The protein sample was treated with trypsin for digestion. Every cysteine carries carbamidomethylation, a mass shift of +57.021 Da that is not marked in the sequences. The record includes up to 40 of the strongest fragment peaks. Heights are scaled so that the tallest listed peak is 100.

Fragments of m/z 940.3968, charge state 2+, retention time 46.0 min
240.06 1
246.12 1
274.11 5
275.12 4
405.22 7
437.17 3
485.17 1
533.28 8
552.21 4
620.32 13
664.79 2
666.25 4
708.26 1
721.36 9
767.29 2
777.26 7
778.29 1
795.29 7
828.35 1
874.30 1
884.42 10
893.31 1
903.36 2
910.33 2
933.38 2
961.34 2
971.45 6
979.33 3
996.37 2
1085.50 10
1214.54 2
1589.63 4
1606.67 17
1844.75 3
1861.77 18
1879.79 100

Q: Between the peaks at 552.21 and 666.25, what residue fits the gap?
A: Measured gap 114.04 versus residue mass 114.04: a match to asparagine (N).

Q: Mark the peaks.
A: y3 = 405.22; y4 = 533.28; y5 = 620.32; y6 = 721.36; y7 = 884.42; y8 = 971.45; y9 = 1085.50; y10 = 1214.54; y11++ = 664.79; y13 = 1606.67; b3 = 437.17; b4 = 552.21; b5 = 666.25; b6 = 795.29; b8 = 996.37; y13-NH3 = 1589.63; b8-NH3 = 979.33; a6 = 767.29; prec = 1879.79

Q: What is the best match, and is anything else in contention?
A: SWYDNENSYTSQMVR (0.99)

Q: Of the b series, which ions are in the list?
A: b3, b4, b5, b6 and b8.